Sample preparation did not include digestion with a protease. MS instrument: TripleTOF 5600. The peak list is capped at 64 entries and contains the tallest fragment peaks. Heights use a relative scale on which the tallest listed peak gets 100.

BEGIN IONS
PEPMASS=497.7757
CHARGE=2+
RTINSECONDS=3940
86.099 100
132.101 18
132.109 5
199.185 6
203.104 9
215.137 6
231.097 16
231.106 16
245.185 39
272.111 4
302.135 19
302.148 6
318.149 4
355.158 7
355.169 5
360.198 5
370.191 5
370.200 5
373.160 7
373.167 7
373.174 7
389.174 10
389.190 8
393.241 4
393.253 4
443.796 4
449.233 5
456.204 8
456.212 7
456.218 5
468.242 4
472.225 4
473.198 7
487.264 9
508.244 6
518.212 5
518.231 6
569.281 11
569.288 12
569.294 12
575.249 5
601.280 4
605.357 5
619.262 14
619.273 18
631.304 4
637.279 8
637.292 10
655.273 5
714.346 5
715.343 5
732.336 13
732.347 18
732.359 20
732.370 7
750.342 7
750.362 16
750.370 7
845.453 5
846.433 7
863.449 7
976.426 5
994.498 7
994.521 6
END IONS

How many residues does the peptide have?
It has 9 residues.

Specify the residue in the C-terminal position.
Leucine or isoleucine, written L/I.

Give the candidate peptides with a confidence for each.
TEAAYTLLL [very strong]

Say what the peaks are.
Imm-L/I 86.099; y1 132.101; a2 203.104; int. TL 215.137; b2 231.097; y2 245.185; b3 302.135; b4-H2O 355.158; b4 373.174; b5-H2O 518.231; b6-H2O 619.273; b6 637.279; b7-H2O 732.359; b7 750.370; b8-H2O 845.453; b8 863.449

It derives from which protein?
Dedicator of cytokinesis protein 2 (DOCK2, Q92608), residues 1238 to 1246; it is shared, with other genes numbering 3.